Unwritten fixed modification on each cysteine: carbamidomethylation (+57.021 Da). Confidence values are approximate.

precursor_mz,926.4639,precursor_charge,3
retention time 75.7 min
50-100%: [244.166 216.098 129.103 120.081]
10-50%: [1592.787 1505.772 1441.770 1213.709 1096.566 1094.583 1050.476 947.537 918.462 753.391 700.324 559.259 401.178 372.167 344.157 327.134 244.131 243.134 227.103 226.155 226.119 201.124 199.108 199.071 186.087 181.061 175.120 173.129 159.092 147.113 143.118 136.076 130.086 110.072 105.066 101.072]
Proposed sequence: SQQGWLEIDKSPEGQFTQLM[+15.9949]TLPK
Certainty: 0.90
PTMs: oxidation on M20
Molecular formula: C123H193N31O40S
Calculated monoisotopic mass: 2776.3742 Da
Precursor mass error: -1.6 ppm
Matched intensity: 71%
Bonds covered: 10 of 23
Protein match: Phosphatidate cytidylyltransferase, mitochondrial (TAMM41, Q96BW9)
Organism: Homo sapiens
Precursor neutral mass: 2776.370 Da
Order not shown by the fragments: S1-Q2, W5-I8, D9-K10, P12-Q15, T17-L22
Fragment assignments: 147.113: y1; 244.166: y2; 947.537: y8; 1094.583: y9; 1505.772: y13; 753.391: y13++; 1592.787: y14; 918.462: y16++; 216.098: b2; 344.157: b3; 401.178: b4; 129.103: y1-H2O; 130.086: y1-NH3; 226.155: y2-H2O; 1441.770: y13-CH4SO; 199.071: b2-NH3; 327.134: b3-NH3; 186.087: int QG; 199.108: int PE-CO; 227.103: int PE; 243.134: int LE; 244.131: int DK; 372.167: int QGW; 101.072: Imm-Q; 120.081: Imm-F; 159.092: Imm-W

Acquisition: Sample species: Homo sapiens. Conditions of this sample: material: liver tissue; method: LC-MS/MS, Q Exactive HF. Digestion protease: trypsin. Spectra were acquired by HCD fragmentation.